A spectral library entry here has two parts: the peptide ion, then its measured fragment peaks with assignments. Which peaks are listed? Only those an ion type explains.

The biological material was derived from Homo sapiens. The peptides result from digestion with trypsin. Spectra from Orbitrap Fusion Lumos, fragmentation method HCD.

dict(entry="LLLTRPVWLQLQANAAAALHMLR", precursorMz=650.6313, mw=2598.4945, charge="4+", masses=np.array([159.09, 199.18, 227.17, 242.15, 406.23, 419.24, 477.27, 534.29, 556.30, 569.81, 597.41, 625.33, 633.84, 669.39, 690.38, 740.42, 791.78, 793.53, 811.46, 882.50, 953.53, 979.61, 1067.58, 1092.69, 1138.61, 1220.75]), heights=np.array([234, 999, 509, 384, 180, 181, 164, 288, 611, 299, 191, 280, 242, 371, 363, 483, 247, 254, 864, 669, 342, 656, 472, 395, 559, 376]), ann=["imm(W)", "a2", "b2", "int LQ", "y7++", "y3", "y9++", "y10++", "y4", "y11++", "b5", "y12-NH3++", "y12++", "y5", "y13++", "y6", "y21+++", "b7", "y7", "y8", "y9", "b8", "y10", "b9", "y11", "b10"])
Confidence: almost certain

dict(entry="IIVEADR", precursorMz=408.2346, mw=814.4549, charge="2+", masses=np.array([175.12, 199.18, 227.18, 361.18, 490.23, 589.29, 702.38]), heights=np.array([255, 630, 241, 117, 268, 999, 250]), ann=["y1", "a2", "b2", "y3", "y4", "y5", "y6"])
Confidence: highly likely

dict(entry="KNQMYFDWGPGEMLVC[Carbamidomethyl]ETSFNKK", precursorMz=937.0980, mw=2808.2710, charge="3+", masses=np.array([129.10, 136.08, 147.11, 159.09, 226.12, 284.12, 341.15, 502.24, 536.32, 623.35, 665.31, 724.40, 812.38, 820.39, 848.91, 853.44, 927.40, 941.95, 1013.47, 1112.54, 1170.50, 1225.62, 1356.66, 1453.62, 1584.67, 1639.78, 1696.80, 1697.80]), heights=np.array([215, 147, 109, 156, 98, 256, 194, 128, 117, 117, 125, 164, 139, 339, 176, 246, 305, 187, 999, 632, 339, 343, 221, 166, 99, 150, 113, 194]), ann=["y1-H2O", "imm(Y)", "y1", "imm(W)", "b2-NH3", "int PGE", "int GPGE", "b4", "y4", "y5", "b5", "y6", "b6", "y14++", "y15++", "y7", "b7", "y16++", "y8", "y9", "b9", "y10", "y11", "b12", "b13", "y14", "y15", "y15 isotope"])
Confidence: almost certain